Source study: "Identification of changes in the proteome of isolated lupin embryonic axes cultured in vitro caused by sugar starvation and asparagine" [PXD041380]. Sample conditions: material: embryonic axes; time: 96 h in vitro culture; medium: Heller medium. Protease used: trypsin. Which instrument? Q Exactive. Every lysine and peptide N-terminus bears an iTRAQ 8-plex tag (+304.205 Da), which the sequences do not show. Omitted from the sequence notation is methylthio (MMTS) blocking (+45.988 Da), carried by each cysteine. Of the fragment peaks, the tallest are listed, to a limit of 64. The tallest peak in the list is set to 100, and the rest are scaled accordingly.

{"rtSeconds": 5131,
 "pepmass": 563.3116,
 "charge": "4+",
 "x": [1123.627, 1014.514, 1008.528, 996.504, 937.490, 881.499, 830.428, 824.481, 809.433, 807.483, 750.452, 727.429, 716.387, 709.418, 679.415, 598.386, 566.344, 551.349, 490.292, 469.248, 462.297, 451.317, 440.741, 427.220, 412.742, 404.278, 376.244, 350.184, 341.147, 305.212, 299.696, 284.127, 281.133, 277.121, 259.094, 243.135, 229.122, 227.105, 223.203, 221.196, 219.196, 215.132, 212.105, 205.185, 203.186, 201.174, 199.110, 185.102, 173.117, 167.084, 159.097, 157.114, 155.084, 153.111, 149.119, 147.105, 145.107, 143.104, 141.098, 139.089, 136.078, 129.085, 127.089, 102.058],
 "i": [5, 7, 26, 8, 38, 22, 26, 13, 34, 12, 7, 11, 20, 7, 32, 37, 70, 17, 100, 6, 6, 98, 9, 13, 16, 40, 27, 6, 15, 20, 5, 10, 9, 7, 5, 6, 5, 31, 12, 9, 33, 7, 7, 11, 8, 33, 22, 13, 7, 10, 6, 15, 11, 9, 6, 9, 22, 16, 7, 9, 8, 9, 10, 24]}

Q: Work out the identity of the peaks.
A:
  451.317 y1
  598.386 y2
  299.696 y2^2
  727.429 y3
  824.481 y4
  412.742 y4^2
  881.499 y5
  1123.627 y7
  490.292 b2
  716.387 b4
  830.428 b5
  1014.514 b7
  709.418 y3-H2O
  996.504 b7-H2O
  462.297 a2
  341.147 NPE internal
  427.220 PSIE internal
  305.212 intact tag

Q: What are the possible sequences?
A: ANPENPSIELGPEFK
Assignment confidence: confident, 99%
Probable co-eluting peptide: VFEEAGALDK [z=3] - b2 551.349, y2 566.344, y5 807.483, b4 809.433, b6 937.490, b7 1008.528